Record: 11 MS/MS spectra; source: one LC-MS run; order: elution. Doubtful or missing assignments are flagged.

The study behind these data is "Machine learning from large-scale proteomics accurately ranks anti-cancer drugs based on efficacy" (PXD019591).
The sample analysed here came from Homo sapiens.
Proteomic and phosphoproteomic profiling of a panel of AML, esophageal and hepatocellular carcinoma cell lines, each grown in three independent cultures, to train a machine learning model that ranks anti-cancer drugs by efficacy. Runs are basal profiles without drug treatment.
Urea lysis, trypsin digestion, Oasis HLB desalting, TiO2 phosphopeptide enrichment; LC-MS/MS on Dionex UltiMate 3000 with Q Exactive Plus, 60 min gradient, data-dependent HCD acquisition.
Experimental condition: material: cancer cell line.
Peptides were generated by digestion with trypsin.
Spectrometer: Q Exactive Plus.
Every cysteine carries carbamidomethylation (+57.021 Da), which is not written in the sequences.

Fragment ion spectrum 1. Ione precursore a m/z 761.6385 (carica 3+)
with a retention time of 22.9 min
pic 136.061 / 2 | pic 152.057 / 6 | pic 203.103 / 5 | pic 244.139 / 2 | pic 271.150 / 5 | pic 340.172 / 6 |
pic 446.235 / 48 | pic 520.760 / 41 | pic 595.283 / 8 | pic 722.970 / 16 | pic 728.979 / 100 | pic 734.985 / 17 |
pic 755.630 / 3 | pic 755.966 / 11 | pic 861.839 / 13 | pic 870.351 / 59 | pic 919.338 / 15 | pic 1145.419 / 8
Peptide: RNS(ph)CNQCNEPRPEDSRPS
Match probability: 90%
Other candidates: none in contention
Monoisotopic mass: 2281.8954 Da
Error: -0.8 ppm
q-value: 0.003
Interpreted peaks:
203.10  y2
446.24  y4
520.76  y9++
271.15  b2
861.84  b13++
919.34  b14++
340.17  b3-H3PO4
1145.42  b9-H3PO4
870.35  b14-H3PO4++
728.98  precursor-H3PO4+++
755.63  precursor-H2O+++
755.97  precursor-NH3+++
244.14  int. SR
595.28  int. PRPED

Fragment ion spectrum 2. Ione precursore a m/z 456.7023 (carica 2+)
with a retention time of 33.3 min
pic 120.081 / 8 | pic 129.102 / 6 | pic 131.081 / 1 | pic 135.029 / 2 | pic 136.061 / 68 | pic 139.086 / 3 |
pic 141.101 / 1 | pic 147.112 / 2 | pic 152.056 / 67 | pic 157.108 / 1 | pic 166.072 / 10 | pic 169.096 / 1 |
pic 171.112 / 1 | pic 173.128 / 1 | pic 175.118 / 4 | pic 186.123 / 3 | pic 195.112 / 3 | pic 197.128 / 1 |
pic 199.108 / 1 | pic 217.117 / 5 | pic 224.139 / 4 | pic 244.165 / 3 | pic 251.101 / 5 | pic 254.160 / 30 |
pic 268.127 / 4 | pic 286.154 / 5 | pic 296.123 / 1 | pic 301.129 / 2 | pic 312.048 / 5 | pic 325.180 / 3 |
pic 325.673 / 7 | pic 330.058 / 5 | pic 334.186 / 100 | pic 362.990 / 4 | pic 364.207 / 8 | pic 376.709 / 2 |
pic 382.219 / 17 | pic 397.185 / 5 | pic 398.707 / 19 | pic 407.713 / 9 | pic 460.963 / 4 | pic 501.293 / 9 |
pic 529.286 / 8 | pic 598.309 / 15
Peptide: RPQFS(ph)PT
Match probability: 95%
Other candidates: none in contention
Monoisotopic mass: 911.3902 Da
Error: -0.2 ppm
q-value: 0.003
Interpreted peaks:
217.12  y2
254.16  b2
382.22  b3
529.29  b4
199.11  y2-H2O
364.21  b3-H2O
598.31  b5-H3PO4
501.29  a4
407.71  precursor-H3PO4++
120.08  F immonium

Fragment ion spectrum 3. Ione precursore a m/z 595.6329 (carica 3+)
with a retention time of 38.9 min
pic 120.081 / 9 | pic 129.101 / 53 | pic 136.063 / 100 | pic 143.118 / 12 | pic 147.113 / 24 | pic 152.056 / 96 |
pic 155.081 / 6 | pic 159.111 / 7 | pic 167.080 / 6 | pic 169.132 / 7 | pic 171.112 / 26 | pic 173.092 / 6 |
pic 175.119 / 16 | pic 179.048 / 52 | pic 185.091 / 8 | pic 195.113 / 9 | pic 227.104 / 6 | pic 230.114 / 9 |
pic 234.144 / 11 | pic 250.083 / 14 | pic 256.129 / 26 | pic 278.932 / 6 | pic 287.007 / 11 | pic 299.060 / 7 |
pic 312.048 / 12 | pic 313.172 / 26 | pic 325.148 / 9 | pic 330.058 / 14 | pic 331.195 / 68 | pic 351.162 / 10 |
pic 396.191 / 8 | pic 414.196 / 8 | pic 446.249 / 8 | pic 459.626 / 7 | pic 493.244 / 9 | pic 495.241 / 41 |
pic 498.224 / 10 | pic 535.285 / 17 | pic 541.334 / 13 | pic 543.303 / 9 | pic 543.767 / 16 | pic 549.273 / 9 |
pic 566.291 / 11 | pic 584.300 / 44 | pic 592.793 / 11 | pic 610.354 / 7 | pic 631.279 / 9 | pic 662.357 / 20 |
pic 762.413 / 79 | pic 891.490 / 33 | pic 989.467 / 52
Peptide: VATSTAAPPPPSS(ph)PLPSK
Match probability: 90%
Other candidates: VATSTAAPPPPS(ph)SPLPSK [10%]
The doubt is over which residue is modified.
Monoisotopic mass: 1783.8757 Da
Error: +0.6 ppm
Interpreted peaks (best match):
147.11  y1
234.14  y2
331.20  y3
541.33  y5
989.47  y9
495.24  y9++
543.77  y10++
171.11  b2
129.10  y1-H2O
610.35  y6-H3PO4
891.49  y9-H3PO4
446.25  y9-H3PO4++
543.30  y11-H3PO4++
584.30  b7-H2O
143.12  a2

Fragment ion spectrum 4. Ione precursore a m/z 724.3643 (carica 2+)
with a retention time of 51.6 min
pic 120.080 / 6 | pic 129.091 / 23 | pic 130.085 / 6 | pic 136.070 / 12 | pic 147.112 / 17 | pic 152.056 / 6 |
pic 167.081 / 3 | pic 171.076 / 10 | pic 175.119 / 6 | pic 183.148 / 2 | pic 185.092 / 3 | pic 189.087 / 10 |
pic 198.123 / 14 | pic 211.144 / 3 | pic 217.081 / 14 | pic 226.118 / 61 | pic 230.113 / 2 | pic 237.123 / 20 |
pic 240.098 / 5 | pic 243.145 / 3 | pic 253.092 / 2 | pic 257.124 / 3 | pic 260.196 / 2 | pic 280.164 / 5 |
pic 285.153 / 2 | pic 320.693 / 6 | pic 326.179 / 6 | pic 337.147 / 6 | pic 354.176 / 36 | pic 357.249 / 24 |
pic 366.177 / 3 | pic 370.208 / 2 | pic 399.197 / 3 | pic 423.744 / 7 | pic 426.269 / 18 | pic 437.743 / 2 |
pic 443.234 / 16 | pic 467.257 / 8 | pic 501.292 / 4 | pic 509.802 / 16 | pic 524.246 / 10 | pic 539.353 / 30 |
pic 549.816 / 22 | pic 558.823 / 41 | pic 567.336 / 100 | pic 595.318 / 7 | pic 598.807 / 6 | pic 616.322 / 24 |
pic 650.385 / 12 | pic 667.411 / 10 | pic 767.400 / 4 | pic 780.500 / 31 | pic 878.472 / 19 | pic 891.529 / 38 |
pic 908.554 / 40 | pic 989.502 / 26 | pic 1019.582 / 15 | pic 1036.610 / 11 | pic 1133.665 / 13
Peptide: TDPQQLQLS(ph)PLK
Match probability: 99%
Other candidates: none in contention
Monoisotopic mass: 1446.7120 Da
Error: +1.4 ppm
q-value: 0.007
Interpreted peaks:
147.11  y1
260.20  y2
357.25  y3
524.25  y4
878.47  y7
616.32  y10++
217.08  b2
130.09  y1-NH3
426.27  y4-H3PO4
539.35  y5-H3PO4
667.41  y6-H3PO4
780.50  y7-H3PO4
908.55  y8-H3PO4
989.50  y8-NH3
1036.61  y9-H3PO4
1133.67  y10-H3PO4
567.34  y10-H3PO4++
189.09  a2
183.15  int. PL-CO
198.12  int. PQ-CO
211.14  int. PL
226.12  int. PQ
257.12  int. QQ
354.18  int. PQQ
370.21  int. QQL
467.26  int. PQQL
595.32  int. PQQLQ

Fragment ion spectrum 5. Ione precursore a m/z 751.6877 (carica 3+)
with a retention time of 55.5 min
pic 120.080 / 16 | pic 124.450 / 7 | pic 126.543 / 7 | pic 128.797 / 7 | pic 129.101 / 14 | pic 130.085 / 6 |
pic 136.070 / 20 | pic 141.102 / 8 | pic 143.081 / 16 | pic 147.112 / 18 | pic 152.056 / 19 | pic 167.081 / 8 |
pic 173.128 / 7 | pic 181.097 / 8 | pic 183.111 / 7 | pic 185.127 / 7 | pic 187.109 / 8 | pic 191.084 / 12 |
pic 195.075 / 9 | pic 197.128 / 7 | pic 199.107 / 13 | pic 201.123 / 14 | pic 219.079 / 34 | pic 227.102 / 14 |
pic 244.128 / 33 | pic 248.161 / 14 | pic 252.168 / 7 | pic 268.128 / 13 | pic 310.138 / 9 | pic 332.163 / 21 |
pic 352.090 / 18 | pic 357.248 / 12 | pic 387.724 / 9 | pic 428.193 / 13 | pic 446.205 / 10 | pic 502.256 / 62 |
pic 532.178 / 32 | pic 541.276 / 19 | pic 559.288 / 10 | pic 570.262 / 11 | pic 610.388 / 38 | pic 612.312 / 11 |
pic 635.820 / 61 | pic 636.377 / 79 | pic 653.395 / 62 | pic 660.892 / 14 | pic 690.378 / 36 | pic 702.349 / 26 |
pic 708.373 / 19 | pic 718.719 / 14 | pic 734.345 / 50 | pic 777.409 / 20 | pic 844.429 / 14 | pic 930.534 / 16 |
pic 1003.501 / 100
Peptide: AATMALAAPSS(ph)PTPESPTMLTK
Match probability: 75%
Other candidates: AATMALAAPS(ph)SPTPESPTMLTK [10%]; AATMALAAPSSPT(ph)PESPTMLTK [10%]
The doubt is over which residue is modified.
Interpreted peaks (best match):
147.11  y1
248.16  y2
690.38  y6
777.41  y7
1003.50  y9
502.26  y9++
143.08  b2
244.13  b3
446.21  b5
559.29  b6
129.10  y1-H2O
130.09  y1-NH3
635.82  y12-H3PO4++
428.19  b5-H2O
541.28  b6-H2O
612.31  b7-H2O
352.09  int. PSS(ph)

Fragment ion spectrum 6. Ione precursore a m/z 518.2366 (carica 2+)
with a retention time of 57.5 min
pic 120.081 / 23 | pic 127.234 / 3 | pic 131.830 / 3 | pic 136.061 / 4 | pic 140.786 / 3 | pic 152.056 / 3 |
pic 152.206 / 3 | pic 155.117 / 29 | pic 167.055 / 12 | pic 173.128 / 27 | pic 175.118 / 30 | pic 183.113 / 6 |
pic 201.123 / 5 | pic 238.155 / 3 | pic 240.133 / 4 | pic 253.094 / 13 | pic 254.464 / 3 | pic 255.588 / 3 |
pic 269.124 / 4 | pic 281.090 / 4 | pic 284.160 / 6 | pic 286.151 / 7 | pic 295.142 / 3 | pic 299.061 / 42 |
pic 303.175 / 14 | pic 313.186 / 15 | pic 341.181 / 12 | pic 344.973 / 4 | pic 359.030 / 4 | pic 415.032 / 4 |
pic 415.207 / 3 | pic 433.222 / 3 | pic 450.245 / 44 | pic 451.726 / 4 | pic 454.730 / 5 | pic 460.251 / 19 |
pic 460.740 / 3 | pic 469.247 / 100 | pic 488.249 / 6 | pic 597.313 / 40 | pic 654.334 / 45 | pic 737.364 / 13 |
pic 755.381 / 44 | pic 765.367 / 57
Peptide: S(ph)ITGFFQR
Match probability: 99%
Other candidates: none in contention
Monoisotopic mass: 1034.4586 Da
Error: +0.0 ppm
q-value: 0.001
Interpreted peaks:
175.12  y1
303.18  y2
450.25  y3
597.31  y4
654.33  y5
755.38  y6
281.09  b2
286.15  y2-NH3
433.22  y3-NH3
737.36  y6-H2O
183.11  b2-H3PO4
284.16  b3-H3PO4
341.18  b4-H3PO4
488.25  b5-H3PO4
253.09  a2
469.25  precursor-H3PO4++
295.14  int. FF
120.08  F immonium

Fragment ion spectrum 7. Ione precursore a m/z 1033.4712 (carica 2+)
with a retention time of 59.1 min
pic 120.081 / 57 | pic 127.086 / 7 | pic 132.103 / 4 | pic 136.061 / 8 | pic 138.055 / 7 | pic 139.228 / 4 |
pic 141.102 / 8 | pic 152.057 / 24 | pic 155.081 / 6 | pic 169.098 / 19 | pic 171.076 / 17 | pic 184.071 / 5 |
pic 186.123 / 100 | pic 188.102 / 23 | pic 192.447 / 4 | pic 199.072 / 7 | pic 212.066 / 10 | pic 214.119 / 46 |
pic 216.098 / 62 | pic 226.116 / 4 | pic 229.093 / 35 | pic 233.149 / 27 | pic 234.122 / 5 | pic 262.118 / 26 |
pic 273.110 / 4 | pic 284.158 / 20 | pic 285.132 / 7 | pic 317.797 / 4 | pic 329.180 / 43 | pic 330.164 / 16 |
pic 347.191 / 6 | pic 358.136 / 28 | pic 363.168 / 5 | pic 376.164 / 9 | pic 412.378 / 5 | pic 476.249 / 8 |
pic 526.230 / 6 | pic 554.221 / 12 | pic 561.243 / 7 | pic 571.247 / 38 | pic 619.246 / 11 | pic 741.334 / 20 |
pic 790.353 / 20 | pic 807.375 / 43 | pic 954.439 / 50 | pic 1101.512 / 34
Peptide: NVNNEVHFFENNNFNTI
Match probability: 99%
Other candidates: none in contention
Monoisotopic mass: 2064.9290 Da
Error: -0.5 ppm
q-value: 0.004
Interpreted peaks:
132.10  y1
233.15  y2
347.19  y3
214.12  b2
571.25  b5
807.38  b7
954.44  b8
1101.51  b9
329.18  y3-H2O
330.16  y3-NH3
476.25  y4-H2O
554.22  b5-NH3
790.35  b7-NH3
186.12  a2
188.10  int. NT-CO
216.10  int. NT
229.09  int. NN
234.12  int. NF-CO
262.12  int. NF
285.13  int. HF
358.14  int. NNE
363.17  int. FNT
376.16  int. NNF
561.24  int. HFFE
120.08  F immonium

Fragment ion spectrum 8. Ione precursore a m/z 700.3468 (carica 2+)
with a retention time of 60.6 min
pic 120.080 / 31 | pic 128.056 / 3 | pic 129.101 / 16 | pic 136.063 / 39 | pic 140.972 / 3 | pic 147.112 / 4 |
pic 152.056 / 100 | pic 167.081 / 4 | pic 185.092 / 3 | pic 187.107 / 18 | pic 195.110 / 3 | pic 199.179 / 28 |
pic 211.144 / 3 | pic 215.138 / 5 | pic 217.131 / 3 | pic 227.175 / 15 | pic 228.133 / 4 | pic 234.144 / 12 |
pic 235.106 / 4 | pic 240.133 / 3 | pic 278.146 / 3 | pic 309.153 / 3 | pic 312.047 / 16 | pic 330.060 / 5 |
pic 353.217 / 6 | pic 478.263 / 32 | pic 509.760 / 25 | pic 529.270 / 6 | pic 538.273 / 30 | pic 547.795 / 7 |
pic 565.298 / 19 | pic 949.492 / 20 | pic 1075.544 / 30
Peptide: LLGS(ph)PSSLSPFSK
Match probability: 99%
Other candidates: none in contention
Monoisotopic mass: 1398.6796 Da
Error: -0.4 ppm
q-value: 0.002
Interpreted peaks:
147.11  y1
234.14  y2
478.26  y4
565.30  y5
949.49  y9
227.18  b2
129.10  y1-H2O
509.76  y10-H3PO4++
1075.54  y11-H3PO4
538.27  y11-H3PO4++
353.22  b4-H3PO4
199.18  a2
167.08  int. PS-H2O
185.09  int. PS
235.11  int. FS
120.08  F immonium

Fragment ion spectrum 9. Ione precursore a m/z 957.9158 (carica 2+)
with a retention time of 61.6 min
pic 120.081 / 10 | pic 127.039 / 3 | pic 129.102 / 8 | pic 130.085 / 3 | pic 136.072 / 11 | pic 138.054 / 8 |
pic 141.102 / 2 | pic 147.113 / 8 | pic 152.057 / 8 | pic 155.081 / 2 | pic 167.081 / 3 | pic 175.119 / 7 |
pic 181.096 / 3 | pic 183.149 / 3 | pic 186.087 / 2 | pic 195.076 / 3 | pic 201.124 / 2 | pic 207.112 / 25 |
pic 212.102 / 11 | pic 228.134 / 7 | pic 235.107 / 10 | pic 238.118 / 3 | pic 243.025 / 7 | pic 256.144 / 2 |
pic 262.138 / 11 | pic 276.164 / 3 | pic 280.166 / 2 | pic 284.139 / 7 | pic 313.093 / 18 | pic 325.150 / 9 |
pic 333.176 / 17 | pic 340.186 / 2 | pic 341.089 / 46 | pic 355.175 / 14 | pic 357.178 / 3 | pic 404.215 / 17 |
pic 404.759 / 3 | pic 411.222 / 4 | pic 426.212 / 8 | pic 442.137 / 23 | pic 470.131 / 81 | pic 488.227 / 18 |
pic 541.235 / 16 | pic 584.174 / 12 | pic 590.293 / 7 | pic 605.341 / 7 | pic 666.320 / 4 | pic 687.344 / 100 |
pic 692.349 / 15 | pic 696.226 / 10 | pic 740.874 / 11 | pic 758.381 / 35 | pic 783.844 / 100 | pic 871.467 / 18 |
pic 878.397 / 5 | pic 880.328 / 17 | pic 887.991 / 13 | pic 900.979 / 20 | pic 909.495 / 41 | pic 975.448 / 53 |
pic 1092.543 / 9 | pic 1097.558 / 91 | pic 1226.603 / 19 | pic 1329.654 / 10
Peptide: SFNPY(ph)EPELAPWAADK
Match probability: 95%
Other candidates: none in contention
Monoisotopic mass: 1913.8237 Da
Error: -3.5 ppm
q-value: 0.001
Interpreted peaks:
147.11  y1
262.14  y2
333.18  y3
404.22  y4
590.29  y5
687.34  y6
758.38  y7
871.47  y8
1097.56  y10
1226.60  y11
783.84  y13++
235.11  b2
129.10  y1-H2O
130.09  y1-NH3
207.11  a2
212.10  int. NP
256.14  int. PW-CO
284.14  int. PW
313.09  int. PY(ph)-CO
340.19  int. PEL
341.09  int. PY(ph)
355.18  int. APW
411.22  int. PELA
426.21  int. APWA
470.13  int. PY(ph)E
541.24  int. PWAAD
584.17  int. NPY(ph)E
696.23  int. PY(ph)EPE
120.08  F immonium

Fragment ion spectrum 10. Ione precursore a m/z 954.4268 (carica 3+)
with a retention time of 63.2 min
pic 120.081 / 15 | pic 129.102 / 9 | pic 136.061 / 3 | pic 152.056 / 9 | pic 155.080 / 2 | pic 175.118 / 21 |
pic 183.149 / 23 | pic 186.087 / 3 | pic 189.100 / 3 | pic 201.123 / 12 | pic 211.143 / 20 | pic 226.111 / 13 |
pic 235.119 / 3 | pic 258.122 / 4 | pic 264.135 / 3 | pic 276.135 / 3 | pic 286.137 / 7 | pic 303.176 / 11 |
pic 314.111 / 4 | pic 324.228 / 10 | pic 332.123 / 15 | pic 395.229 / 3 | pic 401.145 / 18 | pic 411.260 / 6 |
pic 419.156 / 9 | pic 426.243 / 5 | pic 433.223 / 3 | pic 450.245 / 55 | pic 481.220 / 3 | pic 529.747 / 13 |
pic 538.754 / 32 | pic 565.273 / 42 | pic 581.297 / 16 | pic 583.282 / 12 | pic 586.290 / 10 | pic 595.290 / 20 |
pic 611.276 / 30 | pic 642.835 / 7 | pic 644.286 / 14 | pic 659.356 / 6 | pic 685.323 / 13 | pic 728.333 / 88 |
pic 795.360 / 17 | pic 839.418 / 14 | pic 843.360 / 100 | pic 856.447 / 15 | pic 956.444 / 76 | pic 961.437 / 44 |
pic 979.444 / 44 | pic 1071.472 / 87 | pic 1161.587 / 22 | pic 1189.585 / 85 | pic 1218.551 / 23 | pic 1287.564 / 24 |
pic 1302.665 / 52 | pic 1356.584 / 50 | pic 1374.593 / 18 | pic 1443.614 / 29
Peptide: GSVTEHPSPSPLLSSS(ph)FDLDYDFQR
Match probability: 80%
Other candidates: GSVTEHPSPSPLLSS(ph)SFDLDYDFQR [15%]
The doubt is over which residue is modified.
Interpreted peaks (best match):
175.12  y1
303.18  y2
450.25  y3
565.27  y4
728.33  y5
843.36  y6
956.44  y7
1071.47  y8
611.28  b6
795.36  b8
979.44  b10
538.75  b11++
1189.59  b12
595.29  b12++
1302.67  b13
1287.56  y10-H3PO4
644.29  y10-H3PO4++
1374.59  y11-H3PO4
961.44  b10-H2O
481.22  b10-H2O++
529.75  b11-H2O++
586.29  b12-H2O++
642.84  b13-H2O++
583.28  a6
1161.59  a12
183.15  int. PL-CO
201.12  int. VT
211.14  int. PL
235.12  int. HP
276.14  int. FQ
324.23  int. PLL
395.23  int. PSPL
411.26  int. SPLL
120.08  F immonium

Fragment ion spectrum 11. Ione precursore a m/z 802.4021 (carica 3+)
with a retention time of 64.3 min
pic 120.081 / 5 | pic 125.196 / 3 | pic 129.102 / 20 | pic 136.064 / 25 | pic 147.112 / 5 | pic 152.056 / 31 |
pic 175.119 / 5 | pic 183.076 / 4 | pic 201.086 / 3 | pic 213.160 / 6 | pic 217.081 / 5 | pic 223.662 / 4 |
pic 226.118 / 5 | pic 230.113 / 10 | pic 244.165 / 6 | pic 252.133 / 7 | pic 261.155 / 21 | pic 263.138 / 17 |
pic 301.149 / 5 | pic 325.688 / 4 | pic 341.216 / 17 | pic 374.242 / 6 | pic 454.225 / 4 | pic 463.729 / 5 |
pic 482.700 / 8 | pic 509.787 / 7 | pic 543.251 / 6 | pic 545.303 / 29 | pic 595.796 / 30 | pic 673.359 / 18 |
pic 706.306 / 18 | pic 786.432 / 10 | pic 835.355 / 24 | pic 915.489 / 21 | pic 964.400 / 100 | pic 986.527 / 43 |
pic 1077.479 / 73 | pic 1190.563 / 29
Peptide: (carb)-ERDVYEELLTQAEIQGNINK
Match probability: 75%
Other candidates: none in contention
Interpreted peaks:
147.11  y1
261.16  y2
374.24  y3
545.30  y5
673.36  y6
786.43  y7
915.49  y8
986.53  y9
543.25  b4
706.31  b5
835.36  b6
964.40  b7
482.70  b7++
1077.48  b8
1190.56  b9
595.80  b9++
129.10  y1-H2O
183.08  int. AE-H2O
201.09  int. AE
230.11  int. TQ
263.14  int. VY
301.15  int. TQA